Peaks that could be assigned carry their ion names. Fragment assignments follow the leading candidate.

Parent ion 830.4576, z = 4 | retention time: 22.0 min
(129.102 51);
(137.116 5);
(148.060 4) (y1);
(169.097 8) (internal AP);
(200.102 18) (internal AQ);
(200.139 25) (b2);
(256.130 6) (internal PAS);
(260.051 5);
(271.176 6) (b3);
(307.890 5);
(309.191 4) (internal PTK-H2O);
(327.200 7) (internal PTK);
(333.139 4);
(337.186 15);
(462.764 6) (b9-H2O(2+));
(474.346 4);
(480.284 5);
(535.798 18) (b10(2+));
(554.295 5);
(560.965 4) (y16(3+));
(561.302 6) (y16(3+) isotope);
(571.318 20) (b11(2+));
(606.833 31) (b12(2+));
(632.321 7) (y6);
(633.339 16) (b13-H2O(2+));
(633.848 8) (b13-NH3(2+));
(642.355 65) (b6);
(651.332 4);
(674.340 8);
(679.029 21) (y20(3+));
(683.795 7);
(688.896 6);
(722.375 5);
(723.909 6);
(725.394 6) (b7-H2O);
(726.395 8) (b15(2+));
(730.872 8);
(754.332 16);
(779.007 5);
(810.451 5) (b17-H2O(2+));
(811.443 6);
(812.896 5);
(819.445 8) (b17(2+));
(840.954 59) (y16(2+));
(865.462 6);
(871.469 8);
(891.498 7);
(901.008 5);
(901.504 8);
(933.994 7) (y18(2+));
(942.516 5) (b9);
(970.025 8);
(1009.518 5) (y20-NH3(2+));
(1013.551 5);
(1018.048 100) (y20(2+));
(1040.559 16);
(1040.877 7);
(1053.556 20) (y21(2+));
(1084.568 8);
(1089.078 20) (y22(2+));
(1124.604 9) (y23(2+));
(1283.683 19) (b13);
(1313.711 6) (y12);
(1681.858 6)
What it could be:
1. AKAKDQTKAQAAAPASVPAQAPKRTQAPTKASE via the M+1 peak | 0.90
PTMs: none | Theoretical neutral mass: 3316.7852 Da | Matched intensity: 68% | Backbone bonds with an ion: 13 of 32 | Organism: Homo sapiens

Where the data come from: This one is from Homo sapiens. Sample details: material: cell lysate; method: SILAC, Q Exactive; silac pair: MCF-10A vs MCF-7. For these spectra the fragmentation method was HCD.